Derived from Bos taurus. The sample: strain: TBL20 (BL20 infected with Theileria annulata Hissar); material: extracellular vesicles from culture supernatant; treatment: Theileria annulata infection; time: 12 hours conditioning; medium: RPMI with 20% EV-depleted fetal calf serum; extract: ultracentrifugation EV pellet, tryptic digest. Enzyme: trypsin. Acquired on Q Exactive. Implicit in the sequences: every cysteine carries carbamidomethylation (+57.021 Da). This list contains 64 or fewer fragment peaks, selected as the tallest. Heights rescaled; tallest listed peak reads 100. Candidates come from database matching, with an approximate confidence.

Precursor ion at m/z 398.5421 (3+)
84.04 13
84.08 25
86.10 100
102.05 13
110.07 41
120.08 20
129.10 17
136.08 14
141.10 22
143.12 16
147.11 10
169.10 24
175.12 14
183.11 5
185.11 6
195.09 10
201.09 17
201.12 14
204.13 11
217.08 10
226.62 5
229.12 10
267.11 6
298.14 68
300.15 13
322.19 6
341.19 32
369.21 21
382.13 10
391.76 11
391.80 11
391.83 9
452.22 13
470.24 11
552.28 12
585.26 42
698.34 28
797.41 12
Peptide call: PAEVVLDEHGK
Estimated probability: 99%
PTMs: none | Molecular formula: C52H84N14O18 | Calculated monoisotopic mass: 1192.6088 Da | Matched intensity: 79% | Bonds covered: 9 of 10 | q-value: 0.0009 | Protein: Serine incorporator 5 (SERINC5, F1N5T9) | Location: 281-291 | Species: Bos taurus | Precursor neutral mass: 1192.604 Da
Ion assignments: 147.11 is y1 | 204.13 is y2 | 341.19 is y3 | 470.24 is y4 | 585.26 is y5 | 698.34 is y6 | 797.41 is y7 | 169.10 is b2 | 298.14 is b3 | 129.10 is y1-H2O | 452.22 is y4-H2O | 226.62 is y4-H2O(2+) | 141.10 is a2 | 195.09 is internal HG | 201.09 is internal AE | 201.12 is internal EV-CO | 229.12 is internal EV | 267.11 is internal EH | 300.15 is internal AEV | 382.13 is internal DEH | 84.04 is imm. E-H2O | 84.08 is imm. K-NH3 | 86.10 is imm. L/I | 102.05 is imm. E | 110.07 is imm. H